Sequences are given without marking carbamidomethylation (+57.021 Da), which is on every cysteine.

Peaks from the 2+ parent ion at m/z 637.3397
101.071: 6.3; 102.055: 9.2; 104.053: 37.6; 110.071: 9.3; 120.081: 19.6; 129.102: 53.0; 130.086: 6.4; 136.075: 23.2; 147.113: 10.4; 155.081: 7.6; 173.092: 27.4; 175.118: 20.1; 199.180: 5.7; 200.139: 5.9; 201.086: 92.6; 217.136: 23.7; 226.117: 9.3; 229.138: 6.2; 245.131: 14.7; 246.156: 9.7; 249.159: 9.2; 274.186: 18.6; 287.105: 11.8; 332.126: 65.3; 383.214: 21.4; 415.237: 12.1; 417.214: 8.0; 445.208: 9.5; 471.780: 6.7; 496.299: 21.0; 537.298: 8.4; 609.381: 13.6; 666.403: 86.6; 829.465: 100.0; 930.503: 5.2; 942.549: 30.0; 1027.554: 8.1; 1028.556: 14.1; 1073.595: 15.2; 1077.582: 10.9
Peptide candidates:
1. AEMLYGLIHAR: firm
Mods: none
Error: -0.0 ppm
Bonds covered: 9 of 10
Protein match: Casein kinase II subunit beta (CSNK2B, P67870)
Residues: 76-86
Taxon: Homo sapiens
Measured neutral mass: 1272.665 Da
Fragment ions: 102.055 is E immonium; 104.053 is M immonium; 110.071 is H immonium; 136.075 is Y immonium; 173.092 is a2; 175.118 is y1; 201.086 is b2; 217.136 is int. ML-CO; 245.131 is int. ML; 246.156 is y2; 332.126 is b3; 383.214 is y3; 415.237 is y7^2; 417.214 is a4; 445.208 is b4; 471.780 is y8^2; 496.299 is y4; 537.298 is y9^2; 609.381 is y5; 666.403 is y6; 829.465 is y7; 942.549 is y8; 1073.595 is y9

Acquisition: Source organism: Homo sapiens. Conditions of this sample: strain: K562; treatment: none (nuclear proteome); extract: nuclear extract, FASP digest; method: label-free, SAX fractionation; fraction: SAX pH 6. The technique used to fragment the peptides was HCD.